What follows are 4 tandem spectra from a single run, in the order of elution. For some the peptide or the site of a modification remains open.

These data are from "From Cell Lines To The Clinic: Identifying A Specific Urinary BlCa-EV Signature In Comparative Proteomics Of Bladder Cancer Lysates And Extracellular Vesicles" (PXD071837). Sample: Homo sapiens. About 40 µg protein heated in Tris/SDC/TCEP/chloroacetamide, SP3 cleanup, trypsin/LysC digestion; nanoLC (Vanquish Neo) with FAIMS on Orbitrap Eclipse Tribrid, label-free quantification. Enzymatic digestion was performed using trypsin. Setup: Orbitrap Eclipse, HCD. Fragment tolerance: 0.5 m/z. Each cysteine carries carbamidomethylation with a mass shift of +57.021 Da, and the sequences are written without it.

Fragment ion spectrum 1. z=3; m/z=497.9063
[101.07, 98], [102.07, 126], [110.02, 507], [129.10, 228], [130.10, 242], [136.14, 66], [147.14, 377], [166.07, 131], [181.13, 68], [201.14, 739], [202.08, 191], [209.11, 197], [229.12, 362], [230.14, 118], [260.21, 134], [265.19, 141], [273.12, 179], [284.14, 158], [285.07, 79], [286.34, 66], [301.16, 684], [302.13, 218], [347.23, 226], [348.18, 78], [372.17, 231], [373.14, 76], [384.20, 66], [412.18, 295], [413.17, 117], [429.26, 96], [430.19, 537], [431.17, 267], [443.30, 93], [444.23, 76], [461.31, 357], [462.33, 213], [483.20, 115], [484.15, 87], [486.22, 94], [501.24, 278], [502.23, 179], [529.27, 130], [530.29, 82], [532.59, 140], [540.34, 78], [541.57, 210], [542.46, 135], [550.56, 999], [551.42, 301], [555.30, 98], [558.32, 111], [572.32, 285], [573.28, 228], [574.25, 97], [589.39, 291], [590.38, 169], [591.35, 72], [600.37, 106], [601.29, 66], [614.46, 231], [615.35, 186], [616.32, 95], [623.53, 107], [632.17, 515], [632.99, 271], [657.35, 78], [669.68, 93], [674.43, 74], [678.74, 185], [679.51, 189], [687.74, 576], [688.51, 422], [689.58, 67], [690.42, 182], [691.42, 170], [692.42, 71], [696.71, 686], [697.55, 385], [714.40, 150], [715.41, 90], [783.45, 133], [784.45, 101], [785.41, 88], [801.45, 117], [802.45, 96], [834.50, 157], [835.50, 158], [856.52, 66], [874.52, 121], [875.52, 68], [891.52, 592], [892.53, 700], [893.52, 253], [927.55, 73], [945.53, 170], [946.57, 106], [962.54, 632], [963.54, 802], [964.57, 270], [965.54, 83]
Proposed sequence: VEYHAGGSTQ[+0.9840]NSIK (confidence 50%); alternatively VEYHAGGSTQN[+0.9840]SIK (confidence 45%)
The site of the modification is ambiguous.
Identified fragments under the best match:
110.02: immonium H
129.10: y1-H2O
130.10: y1-NH3
136.14: immonium Y
147.14: y1
201.14: a2
229.12: b2
260.21: y2
265.19: b4²⁺
347.23: y3
461.31: y4
501.24: a4
529.27: b4
550.56: y11²⁺
572.32: y5-H2O or a5
590.38: y5
591.35: y5 iso1
600.37: b5
632.17: y12²⁺
657.35: b6
674.43: y6-NH3
691.42: y6
692.42: y6 iso1
696.71: y13²⁺
714.40: b7
715.41: b7 iso1
801.45: b8
835.50: y8
892.53: y9
893.52: y9 iso1
963.54: y10
964.57: y10 iso1

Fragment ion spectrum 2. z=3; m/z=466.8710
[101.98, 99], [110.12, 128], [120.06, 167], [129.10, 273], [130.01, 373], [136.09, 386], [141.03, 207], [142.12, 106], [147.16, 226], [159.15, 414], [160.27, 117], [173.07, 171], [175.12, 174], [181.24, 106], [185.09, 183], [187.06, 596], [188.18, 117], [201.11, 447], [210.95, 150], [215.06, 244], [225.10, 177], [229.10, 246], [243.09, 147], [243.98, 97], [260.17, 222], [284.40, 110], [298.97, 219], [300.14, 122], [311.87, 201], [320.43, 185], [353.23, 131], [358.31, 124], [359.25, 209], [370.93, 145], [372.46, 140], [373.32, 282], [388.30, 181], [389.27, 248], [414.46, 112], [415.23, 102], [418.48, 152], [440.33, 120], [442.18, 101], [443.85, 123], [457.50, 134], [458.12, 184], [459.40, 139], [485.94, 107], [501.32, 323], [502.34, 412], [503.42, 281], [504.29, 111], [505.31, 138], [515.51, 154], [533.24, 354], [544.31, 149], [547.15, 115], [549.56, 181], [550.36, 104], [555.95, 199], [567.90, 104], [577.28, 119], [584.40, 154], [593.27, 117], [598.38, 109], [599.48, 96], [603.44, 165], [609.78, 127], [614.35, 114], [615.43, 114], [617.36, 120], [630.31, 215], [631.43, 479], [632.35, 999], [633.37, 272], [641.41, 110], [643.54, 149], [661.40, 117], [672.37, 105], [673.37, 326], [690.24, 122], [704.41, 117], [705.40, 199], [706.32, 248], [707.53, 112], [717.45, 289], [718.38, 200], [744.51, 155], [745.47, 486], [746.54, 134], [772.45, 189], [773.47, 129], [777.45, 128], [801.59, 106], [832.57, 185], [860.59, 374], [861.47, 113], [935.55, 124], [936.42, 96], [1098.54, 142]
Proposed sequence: EGGAGGGFGSPMDIF (confidence 60%)
Identified fragments:
101.98: a1
120.06: immonium F
159.15: a2
187.06: b2
389.27: b10²⁺
617.36: b14²⁺
690.24: b9
777.45: b10

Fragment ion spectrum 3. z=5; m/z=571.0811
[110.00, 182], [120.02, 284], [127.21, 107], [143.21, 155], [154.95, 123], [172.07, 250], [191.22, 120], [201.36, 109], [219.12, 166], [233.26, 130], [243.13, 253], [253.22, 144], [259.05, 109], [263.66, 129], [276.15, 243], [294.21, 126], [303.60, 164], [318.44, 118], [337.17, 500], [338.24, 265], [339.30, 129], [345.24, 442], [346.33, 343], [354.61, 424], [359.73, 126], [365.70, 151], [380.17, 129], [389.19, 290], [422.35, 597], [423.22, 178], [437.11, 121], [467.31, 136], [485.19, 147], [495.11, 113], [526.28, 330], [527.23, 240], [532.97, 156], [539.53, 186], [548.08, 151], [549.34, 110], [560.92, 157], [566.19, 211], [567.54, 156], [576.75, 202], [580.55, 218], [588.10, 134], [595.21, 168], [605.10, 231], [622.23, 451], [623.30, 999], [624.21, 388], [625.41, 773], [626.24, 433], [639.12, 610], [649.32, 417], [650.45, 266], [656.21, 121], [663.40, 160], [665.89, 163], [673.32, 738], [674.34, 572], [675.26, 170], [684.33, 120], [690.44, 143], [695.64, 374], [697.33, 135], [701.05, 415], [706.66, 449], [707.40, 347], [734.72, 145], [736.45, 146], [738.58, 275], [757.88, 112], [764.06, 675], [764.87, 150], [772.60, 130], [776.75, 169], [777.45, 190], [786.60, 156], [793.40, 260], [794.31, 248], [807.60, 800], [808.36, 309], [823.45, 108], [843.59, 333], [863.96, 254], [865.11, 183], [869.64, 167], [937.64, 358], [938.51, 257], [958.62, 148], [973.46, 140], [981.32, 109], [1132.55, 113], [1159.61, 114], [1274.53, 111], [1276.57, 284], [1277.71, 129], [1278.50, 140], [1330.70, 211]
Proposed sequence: GAHNGQ[+0.9840]GLGNAFLSHISACDGIFHLTR (confidence 50%); alternatively GAHN[+0.9840]GQGLGNAFLSHISACDGIFHLTR (confidence 45%)
The site of the modification is ambiguous.
Identified fragments under the best match:
110.00: immonium H
120.02: immonium F
219.12: b5²⁺
263.66: y4²⁺
276.15: y2
337.17: y5²⁺
380.17: b4
389.19: y3
422.35: y7²⁺
437.11: b5
526.28: y4
566.19: b6
567.54: precursor-H2O⁵⁺
595.21: a7 or y10²⁺
623.30: b7
624.21: b7 iso1
625.41: y16³⁺
649.32: y17³⁺
663.40: b14²⁺
673.32: y5
736.45: b8
764.06: y13²⁺
793.40: b9
807.60: y14²⁺
843.59: y7
863.96: y15²⁺
937.64: y16²⁺
958.62: y8
973.46: y17²⁺
1276.57: y11
1277.71: y11 iso1

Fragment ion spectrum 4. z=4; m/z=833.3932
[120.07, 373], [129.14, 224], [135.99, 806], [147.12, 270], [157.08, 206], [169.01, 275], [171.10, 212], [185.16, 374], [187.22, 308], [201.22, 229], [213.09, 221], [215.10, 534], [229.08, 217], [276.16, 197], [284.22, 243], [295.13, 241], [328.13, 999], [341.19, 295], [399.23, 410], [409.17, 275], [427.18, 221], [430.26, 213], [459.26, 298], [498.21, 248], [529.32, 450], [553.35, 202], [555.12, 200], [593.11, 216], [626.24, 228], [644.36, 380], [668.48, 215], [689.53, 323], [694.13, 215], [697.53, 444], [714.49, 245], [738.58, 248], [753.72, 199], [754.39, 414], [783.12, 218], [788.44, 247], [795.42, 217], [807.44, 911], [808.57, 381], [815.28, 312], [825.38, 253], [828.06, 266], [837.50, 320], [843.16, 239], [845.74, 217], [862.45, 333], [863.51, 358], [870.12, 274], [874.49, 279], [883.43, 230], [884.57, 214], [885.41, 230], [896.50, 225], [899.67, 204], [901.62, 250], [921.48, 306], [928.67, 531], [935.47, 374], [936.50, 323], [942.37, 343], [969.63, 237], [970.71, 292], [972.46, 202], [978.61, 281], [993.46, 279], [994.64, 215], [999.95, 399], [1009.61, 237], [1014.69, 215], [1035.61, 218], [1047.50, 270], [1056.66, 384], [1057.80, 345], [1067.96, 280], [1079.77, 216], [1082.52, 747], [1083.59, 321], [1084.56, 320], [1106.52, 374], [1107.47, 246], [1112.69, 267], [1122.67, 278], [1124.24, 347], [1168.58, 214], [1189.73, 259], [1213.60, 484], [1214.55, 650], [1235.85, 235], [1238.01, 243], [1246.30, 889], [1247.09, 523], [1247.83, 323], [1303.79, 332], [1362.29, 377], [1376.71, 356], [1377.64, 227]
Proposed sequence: VDIVAINDPFIDLNYMVYMFQYDSTHGK + a sodium ion in place of a proton (+21.982 Da) (site open) (confidence 90%)
Identified fragments:
120.07: immonium F
129.14: y1-H2O
135.99: immonium Y
147.12: y1
171.10: y3²⁺
187.22: a2
215.10: b2
328.13: b3
341.19: y3
427.18: b4
498.21: b5
529.32: y5
644.36: y6
738.58: y12²⁺
807.44: y7
808.57: y7 iso1
862.45: b8
885.41: y14²⁺
928.67: b16²⁺
935.47: y8
942.37: y15²⁺
1047.50: y17-H2O²⁺
1056.66: y17²⁺
1082.52: y9
1083.59: y9 iso1
1106.52: b10
1107.47: b10 iso1
1189.73: b20-H2O²⁺
1213.60: y10
1303.79: y21²⁺
1376.71: y11
1377.64: y11 iso1